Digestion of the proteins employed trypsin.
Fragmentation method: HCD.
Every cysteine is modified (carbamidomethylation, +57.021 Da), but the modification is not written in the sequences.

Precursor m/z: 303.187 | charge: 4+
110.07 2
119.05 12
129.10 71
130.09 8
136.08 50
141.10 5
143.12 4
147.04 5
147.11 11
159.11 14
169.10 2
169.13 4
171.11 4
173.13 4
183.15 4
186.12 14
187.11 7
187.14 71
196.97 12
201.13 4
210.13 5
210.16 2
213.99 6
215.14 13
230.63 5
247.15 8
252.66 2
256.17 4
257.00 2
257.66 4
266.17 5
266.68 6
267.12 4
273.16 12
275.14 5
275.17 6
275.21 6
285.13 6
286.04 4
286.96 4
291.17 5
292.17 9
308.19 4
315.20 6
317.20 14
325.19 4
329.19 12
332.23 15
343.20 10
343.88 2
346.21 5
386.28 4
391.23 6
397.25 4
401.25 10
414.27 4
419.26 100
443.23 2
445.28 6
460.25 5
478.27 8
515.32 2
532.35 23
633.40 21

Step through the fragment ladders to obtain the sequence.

The precursor at m/z 303.187 with charge 4+ has a neutral mass of 1208.719 Da.

Take water plus a proton (19.018) as the start and read the y series from the C-terminus:
y1 147.11: +128.09 = K
y2 275.21: +128.10 = K
y3 332.23: +57.02 = G
y4 419.26: +87.03 = S
y5 532.35: +113.09 = L/I
y6 633.40: +101.05 = T
MH+ exceeds the last y ion by 576.33, corresponding to an unresolved gap

b ladder, starting at 1.007 for a proton, read from the N-terminus:
b2 292.17: +291.16 = a gap (could be K + Y, in either order)
b3 391.23: +99.06 = V
b4 478.27: +87.04 = S

From b 478.27, y 633.40 and the neutral mass: 99.06 = V

These steps get as far as [291.16 Da]VSVTLSGKK, leaving the gaps open. Each L may be isoleucine.

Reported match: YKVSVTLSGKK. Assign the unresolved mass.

YK weighs 291.158, for the gap of 291.16.
Total: 1208.713 Da calculated, 1208.719 Da from the precursor.

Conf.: 0.99
Marked peaks:
m/z 147.11: y1
m/z 275.21: y2
m/z 332.23: y3
m/z 419.26: y4
m/z 210.13: y4++
m/z 532.35: y5
m/z 266.68: y5++
m/z 633.40: y6
m/z 317.20: y6++
m/z 292.17: b2
m/z 391.23: b3
m/z 478.27: b4
m/z 129.10: y1-H2O
m/z 130.09: y1-NH3
m/z 315.20: y3-NH3
m/z 401.25: y4-H2O
m/z 515.32: y5-NH3
m/z 308.19: y6-H2O++
m/z 275.14: b2-NH3
m/z 460.25: b4-H2O
m/z 230.63: b4-H2O++
m/z 159.11: internal VS-CO
m/z 169.10: internal VS-H2O
m/z 173.13: internal VT-CO
m/z 186.12: internal GK
m/z 187.11: internal VS
m/z 187.14: internal TL-CO
m/z 201.13: internal VT
m/z 215.14: internal TL
m/z 273.16: internal SGK
m/z 414.27: internal KVSV
m/z 136.08: imm Y